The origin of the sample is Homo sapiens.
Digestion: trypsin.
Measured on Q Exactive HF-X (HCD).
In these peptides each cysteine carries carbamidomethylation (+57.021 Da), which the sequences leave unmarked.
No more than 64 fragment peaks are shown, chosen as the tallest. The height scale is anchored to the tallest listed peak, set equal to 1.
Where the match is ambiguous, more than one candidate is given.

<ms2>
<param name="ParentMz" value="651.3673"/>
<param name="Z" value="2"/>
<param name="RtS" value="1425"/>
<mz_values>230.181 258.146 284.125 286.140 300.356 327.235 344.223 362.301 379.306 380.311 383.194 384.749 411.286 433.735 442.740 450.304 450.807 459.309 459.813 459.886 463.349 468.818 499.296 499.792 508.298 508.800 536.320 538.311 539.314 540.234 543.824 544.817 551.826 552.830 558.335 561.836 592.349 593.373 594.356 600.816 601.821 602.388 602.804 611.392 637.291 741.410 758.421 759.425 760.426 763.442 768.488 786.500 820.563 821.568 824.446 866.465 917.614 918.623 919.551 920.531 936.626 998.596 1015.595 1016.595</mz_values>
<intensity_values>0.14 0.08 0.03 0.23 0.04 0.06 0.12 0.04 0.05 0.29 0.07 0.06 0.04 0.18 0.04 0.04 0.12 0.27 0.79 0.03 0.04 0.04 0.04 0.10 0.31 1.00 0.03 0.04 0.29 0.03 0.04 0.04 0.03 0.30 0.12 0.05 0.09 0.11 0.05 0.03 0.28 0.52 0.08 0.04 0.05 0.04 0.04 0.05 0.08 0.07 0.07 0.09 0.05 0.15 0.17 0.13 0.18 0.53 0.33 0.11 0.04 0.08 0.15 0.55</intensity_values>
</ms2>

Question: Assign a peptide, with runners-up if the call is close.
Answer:
#1 GEVPPK[+4.0251]ET[+79.9663]PK[+4.0251]K[+4.0251] [confident, 99%]

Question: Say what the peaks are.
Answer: int(PK[+4.0251]) (230.181); a(3)+ (258.146); b(3)+ (286.140); int(PPK[+4.0251]) (327.235); y(3)-H2O+ (362.301); y(3)+ (380.311); b(4)+ (383.194); y(7)-H3PO4++ (411.286); y(8)-H3PO4++ (459.813); y(4)-H3PO4+ (463.349); y(8)-H2O++ (499.792); y(8)++ (508.800); int(PK[+4.0251]ET[+79.9663]) (540.234); y(9)++ (558.335); b(6)-H2O+ (594.356); int(PPK[+4.0251]ET[+79.9663]) (637.291); b(7)+ (741.410); y(7)-H3PO4+ (821.568); b(8)-H3PO4+ (824.446); y(8)-H3PO4+ (918.623); y(7)+ (919.551); y(8)+ (1016.595)

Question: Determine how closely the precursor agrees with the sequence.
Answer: A theoretical m/z of 651.3663 puts the error at +1.5 ppm.